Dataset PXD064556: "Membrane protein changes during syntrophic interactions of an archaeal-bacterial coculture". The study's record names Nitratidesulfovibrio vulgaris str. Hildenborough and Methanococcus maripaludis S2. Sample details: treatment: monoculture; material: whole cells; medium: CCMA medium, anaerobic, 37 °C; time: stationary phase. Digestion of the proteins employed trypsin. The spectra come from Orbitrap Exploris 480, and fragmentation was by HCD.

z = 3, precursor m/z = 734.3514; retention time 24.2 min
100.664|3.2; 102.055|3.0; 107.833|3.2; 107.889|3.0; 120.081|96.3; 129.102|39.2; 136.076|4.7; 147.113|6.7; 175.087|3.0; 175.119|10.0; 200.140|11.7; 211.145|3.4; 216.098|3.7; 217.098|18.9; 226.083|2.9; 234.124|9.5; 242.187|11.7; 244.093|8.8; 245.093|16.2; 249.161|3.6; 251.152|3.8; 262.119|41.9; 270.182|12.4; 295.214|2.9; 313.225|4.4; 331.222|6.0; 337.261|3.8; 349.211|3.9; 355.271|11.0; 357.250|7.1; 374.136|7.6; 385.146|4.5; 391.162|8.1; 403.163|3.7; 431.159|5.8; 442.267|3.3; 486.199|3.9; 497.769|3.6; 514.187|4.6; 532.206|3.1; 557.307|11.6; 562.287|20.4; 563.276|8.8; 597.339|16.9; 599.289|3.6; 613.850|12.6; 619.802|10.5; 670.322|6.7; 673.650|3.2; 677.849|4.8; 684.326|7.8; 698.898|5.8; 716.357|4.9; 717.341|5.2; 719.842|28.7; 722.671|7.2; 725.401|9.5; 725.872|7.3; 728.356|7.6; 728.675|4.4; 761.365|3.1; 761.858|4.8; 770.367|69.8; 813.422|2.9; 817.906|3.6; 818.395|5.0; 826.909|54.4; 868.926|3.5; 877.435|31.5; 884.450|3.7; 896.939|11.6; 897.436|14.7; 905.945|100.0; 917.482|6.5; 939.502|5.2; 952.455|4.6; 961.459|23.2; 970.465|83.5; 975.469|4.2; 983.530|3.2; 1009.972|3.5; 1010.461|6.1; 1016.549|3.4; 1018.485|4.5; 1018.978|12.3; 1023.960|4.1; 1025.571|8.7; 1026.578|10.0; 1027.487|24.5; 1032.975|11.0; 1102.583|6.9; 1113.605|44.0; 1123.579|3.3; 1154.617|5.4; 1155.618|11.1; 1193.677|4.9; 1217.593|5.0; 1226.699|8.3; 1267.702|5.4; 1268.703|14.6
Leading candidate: FNEGTLTAEDEKQMFERR
Assignment confidence: near certain, 99%
Other possibilities: nothing close
PTMs: none | Elemental formula: C93H145N27O33S | Precursor error: +4.8 ppm | Cleavages seen: 13 of 17 | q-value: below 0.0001 | Protein's organism: Methanococcus maripaludis | Order taken from the database: K12-E16
Peaks accounted for:
905.95  y15++
120.08  immonium F
970.47  y16++
770.37  y12++
826.91  y13++
262.12  b2
877.44  y14++
719.84  y11++
1027.49  y17++
961.46  y16-H2O++
562.29  y8++
245.09  b2-NH3
897.44  y15-NH3++
1018.98  y17-NH3++
896.94  y15-H2O++
619.80  y9++
175.12  y1
234.12  a2
244.09  internal-NE
391.16  b3
684.33  y10++
374.14  b3-NH3
331.22  y2
431.16  b4-NH3
818.40  y13-NH3++
761.86  y12-NH3++
1018.49  y17-H2O++
728.68  prec-NH3+++
216.10  internal-NE-CO
817.91  y13-H2O++
497.77  y7++
868.93  y14-NH3++
1123.58  y8
532.21  b5-NH3
761.37  y12-H2O++
102.06  immonium E
226.08  internal-NE-H2O